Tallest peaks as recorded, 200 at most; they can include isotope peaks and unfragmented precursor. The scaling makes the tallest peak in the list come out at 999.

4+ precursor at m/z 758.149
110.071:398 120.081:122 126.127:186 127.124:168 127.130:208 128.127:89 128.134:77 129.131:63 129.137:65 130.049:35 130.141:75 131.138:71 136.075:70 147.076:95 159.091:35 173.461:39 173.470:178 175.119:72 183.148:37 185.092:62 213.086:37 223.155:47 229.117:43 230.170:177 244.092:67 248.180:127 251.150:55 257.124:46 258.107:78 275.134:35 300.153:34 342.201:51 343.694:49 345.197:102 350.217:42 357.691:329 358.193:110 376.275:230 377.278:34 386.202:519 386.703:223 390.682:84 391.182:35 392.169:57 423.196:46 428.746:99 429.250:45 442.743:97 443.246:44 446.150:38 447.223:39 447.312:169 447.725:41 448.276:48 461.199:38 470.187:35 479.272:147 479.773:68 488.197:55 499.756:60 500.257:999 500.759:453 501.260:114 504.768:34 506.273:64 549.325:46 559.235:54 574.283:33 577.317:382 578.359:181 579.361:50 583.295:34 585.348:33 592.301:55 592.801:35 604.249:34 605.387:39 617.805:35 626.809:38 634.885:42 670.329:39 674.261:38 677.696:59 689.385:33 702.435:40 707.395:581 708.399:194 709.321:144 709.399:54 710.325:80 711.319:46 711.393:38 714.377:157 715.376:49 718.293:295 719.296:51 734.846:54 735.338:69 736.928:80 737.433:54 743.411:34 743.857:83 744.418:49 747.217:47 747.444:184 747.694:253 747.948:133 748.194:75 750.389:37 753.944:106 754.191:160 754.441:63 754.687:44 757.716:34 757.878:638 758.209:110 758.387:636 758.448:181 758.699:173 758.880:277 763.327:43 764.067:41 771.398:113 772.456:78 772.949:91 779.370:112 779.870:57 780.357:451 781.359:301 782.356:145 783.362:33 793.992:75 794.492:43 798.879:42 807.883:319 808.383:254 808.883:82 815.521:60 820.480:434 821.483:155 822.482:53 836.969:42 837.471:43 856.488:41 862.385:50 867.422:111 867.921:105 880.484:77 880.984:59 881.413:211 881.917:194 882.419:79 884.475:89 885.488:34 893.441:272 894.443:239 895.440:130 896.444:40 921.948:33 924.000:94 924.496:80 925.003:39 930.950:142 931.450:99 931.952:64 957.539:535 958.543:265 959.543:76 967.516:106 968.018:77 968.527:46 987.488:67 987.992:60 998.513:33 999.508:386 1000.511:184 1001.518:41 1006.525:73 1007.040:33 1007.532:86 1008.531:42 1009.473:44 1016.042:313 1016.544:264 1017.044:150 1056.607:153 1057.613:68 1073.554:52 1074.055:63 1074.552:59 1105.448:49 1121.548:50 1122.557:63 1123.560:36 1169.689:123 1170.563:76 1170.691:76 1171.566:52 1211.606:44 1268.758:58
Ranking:
1) [+229.1629]-AFEHGLDPSSSEAGFVLVHIEMAK[+229.1629], 99%
PTMs: a TMT 6/10/11-plex tag on the N-terminus and a TMT 6/10/11-plex tag on K24; Explained intensity: 63%; Cleavages seen: 22 of 23; From protein: Indoleamine 2,3-dioxygenase-like protein (CTHT_0051700, G0SDG5); Species: Chaetomium thermophilum; Neutral mass: 3028.567 Da
Ion assignments: 376.275 is y1 +K[+229.1629]; 447.312 is y2 +A; 578.359 is y3 +M; 707.395 is y4 +E; 820.480 is y5 +I; 957.539 is y6 +H; 479.272 is y6++; 1056.607 is y7 +V; 1169.689 is y8 +L; 585.348 is y8++; 1268.758 is y9 +V; 634.885 is y9++; 736.928 is y11++ +GF; 836.969 is y13++ +EA; 880.484 is y14++ +S; 924.000 is y15++ +S; 967.516 is y16++ +S; 1016.042 is y17++ +P; 677.696 is y17+++; 1073.554 is y18++ +D; 448.276 is b2 +[+229.1629]-AF; 577.317 is b3 +E; 714.377 is b4 +H; 357.691 is b4++; 771.398 is b5 +G; 386.202 is b5++; 884.475 is b6 +L; 442.743 is b6++; 999.508 is b7 +D; 500.257 is b7++; 592.301 is b9++ +PS; 743.857 is b12++ +SSE; 779.370 is b13++ +A; 807.883 is b14++ +G; 881.413 is b15++ +F; 930.950 is b16++ +V; 987.488 is b17++ +L; 689.385 is y4-H2O; 345.197 is y4-H2O++; 1007.040 is y17-H2O++; 1007.532 is y17-NH3++; 583.295 is b9-H2O++; 626.809 is b10-H2O++; 670.329 is b11-H2O++; 734.846 is b12-H2O++; 798.879 is b14-H2O++; 921.948 is b16-H2O++; 549.325 is a3; 856.488 is a6; 185.092 is internal PS; 213.086 is internal DP; 223.155 is internal HI-CO; 229.117 is internal LD; 251.150 is internal HI; 258.107 is internal EAG; 350.217 is internal LVH; 423.196 is internal HGLD; 488.197 is internal PSSSE; 559.235 is internal PSSSEA; 110.071 is immonium H; 120.081 is immonium F; 230.170 is intact tag; 126.127 is reporter; 127.124 is reporter; 127.130 is reporter; 128.127 is reporter; 128.134 is reporter; 129.131 is reporter; 129.137 is reporter; 130.141 is reporter; 131.138 is reporter; 358.193 is b4++ M+1; 377.278 is y1 M+1; 386.703 is b5++ M+1; 443.246 is b6++ M+1; 479.773 is y6++ M+1; 500.759 is b7++ M+1; 501.260 is b7++ M+2; 579.361 is y3 M+1; 592.801 is b9++ M+1; 708.399 is y4 M+1; 709.399 is y4 M+2; 715.376 is b4 M+1; 737.433 is y11++ M+1; 779.870 is b13++ M+1; 808.383 is b14++ M+1; 808.883 is b14++ M+2; 821.483 is y5 M+1; 822.482 is y5 M+2; 837.471 is y13++ M+1; 880.984 is y14++ M+1; 881.917 is b15++ M+1; 882.419 is b15++ M+2; 924.496 is y15++ M+1; 925.003 is y15++ M+2; 931.450 is b16++ M+1; 931.952 is b16++ M+2; 958.543 is y6 M+1; 959.543 is y6 M+2; 968.018 is y16++ M+1; 968.527 is y16++ M+2; 987.992 is b17++ M+1; 1000.511 is b7 M+1; 1001.518 is b7 M+2; 1016.544 is y17++ M+1; 1017.044 is y17++ M+2; 1057.613 is y7 M+1; 1074.055 is y18++ M+1; 1074.552 is y18++ M+2; 1170.691 is y8 M+1

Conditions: Sample organism: Thermochaetoides thermophila. Sample details: strain: CGMCC 3.17990; material: mycelium; medium: CCM medium; time: 3 days growth; temperature: 30, 50 and 55 °C mixed in one TMT set; fraction: 3. Peptides were produced with trypsin as the protease. MS/MS on Q Exactive Plus, fragmentation by HCD.